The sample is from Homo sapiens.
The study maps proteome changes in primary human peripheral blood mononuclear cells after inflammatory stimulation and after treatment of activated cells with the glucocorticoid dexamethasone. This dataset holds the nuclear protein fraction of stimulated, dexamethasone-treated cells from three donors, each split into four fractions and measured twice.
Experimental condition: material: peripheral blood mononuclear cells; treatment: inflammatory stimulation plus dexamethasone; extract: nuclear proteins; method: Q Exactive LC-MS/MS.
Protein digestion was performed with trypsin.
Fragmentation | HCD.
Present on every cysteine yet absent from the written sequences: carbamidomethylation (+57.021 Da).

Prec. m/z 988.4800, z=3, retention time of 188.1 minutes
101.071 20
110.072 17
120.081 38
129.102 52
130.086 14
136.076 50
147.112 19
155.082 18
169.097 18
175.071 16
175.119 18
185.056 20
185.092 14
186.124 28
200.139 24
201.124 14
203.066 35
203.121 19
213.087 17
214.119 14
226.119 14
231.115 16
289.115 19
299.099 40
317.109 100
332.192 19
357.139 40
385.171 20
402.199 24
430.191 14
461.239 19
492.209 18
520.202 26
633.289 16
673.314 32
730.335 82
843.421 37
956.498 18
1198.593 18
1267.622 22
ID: DSNIPGSDYINANYIKNQLLGPDENAK
Confidence: fairly confident
Modifications: none | Calculated monoisotopic mass: 2962.4308 Da | Intensity explained: 79% | Bonds covered: 11 of 26
Identified fragments:
ion	m/z
imm(Q)	101.071
y1-H2O	129.102
y1-NH3	130.086
imm(Y)	136.076
y1	147.112
internal PG	155.082
a2	175.071
b2-H2O	185.056
internal PD-CO	185.092
y2-H2O	200.139
y2-NH3	201.124
b2	203.066
internal PD	213.087
a3	289.115
b3-H2O	299.099
b3	317.109
y3	332.192
internal PGSD	357.139
a4	402.199
b4	430.191
y4	461.239
internal PGSDY	520.202
internal PGSDYI	633.289
y6	673.314
y7	730.335
y8	843.421
y9	956.498
y11	1198.593
y23^2	1267.622